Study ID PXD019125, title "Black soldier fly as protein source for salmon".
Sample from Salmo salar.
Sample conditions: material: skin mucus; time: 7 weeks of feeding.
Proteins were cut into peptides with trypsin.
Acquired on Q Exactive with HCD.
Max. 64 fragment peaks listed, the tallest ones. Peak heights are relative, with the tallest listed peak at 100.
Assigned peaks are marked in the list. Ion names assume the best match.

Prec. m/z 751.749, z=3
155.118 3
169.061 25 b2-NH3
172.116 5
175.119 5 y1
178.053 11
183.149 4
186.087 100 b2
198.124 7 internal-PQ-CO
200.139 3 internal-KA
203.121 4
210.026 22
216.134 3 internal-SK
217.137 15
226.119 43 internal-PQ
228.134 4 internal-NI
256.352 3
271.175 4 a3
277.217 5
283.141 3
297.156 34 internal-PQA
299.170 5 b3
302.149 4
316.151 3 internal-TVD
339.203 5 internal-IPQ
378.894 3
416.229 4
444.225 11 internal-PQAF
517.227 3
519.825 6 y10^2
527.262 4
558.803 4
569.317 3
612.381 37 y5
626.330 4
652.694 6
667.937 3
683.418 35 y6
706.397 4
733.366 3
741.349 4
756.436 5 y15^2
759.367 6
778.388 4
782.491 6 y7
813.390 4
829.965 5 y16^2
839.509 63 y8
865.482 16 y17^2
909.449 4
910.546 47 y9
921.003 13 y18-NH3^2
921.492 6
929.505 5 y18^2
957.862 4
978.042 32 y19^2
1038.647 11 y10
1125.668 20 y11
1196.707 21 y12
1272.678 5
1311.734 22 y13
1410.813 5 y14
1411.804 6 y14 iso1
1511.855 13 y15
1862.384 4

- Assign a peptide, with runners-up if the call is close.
  ANIPQAFTVDASKAGVAPLQVR
Est. probability: 99%

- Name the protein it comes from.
  Filamin-A isoform X1 (LOC100380643, A0A1S3LGS3), residues 1373 to 1394.

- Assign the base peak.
  Identity of m/z 186.087: b2 - the first 2 residues (AN), charge 1+.

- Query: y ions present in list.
  y1, y5, y6, y7, y8, y9, y10, y11, y12, y13, y14, y15, y16, y17, y18 and y19.